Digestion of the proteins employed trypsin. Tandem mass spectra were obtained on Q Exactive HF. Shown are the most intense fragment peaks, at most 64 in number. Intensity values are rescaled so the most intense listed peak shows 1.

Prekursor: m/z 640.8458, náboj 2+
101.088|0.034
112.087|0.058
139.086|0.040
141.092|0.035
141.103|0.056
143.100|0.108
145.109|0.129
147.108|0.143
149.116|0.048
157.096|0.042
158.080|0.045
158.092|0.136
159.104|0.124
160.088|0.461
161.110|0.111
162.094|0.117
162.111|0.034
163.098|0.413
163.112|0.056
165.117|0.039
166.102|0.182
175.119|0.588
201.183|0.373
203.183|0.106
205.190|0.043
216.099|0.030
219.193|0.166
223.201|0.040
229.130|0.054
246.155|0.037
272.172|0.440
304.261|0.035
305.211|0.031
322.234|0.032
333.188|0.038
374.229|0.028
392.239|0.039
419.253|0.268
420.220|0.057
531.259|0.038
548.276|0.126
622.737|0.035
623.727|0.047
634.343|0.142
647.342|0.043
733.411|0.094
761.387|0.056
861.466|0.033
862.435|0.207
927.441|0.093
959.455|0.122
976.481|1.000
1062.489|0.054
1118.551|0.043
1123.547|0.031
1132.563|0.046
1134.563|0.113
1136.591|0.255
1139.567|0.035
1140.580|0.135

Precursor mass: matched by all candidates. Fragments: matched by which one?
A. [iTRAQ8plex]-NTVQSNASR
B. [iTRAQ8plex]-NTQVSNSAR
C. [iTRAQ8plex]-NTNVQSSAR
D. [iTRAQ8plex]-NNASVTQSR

C, that is, [iTRAQ8plex]-NTNVQSSAR. For the b and y ions, the match counts are 5 for A, 6 for B, 12 for C and 3 for D.

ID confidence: 99%
Annotation: [(175.12, "y1"), (246.16, "y2"), (333.19, "y3"), (420.22, "y4"), (548.28, "y5"), (647.34, "y6"), (761.39, "y7"), (862.44, "y8"), (419.25, "b1"), (634.34, "b3"), (733.41, "b4"), (861.47, "b5"), (158.09, "y1-NH3"), (229.13, "y2-NH3"), (112.09, "R-NH3 immonium"), (305.21, "whole tag")]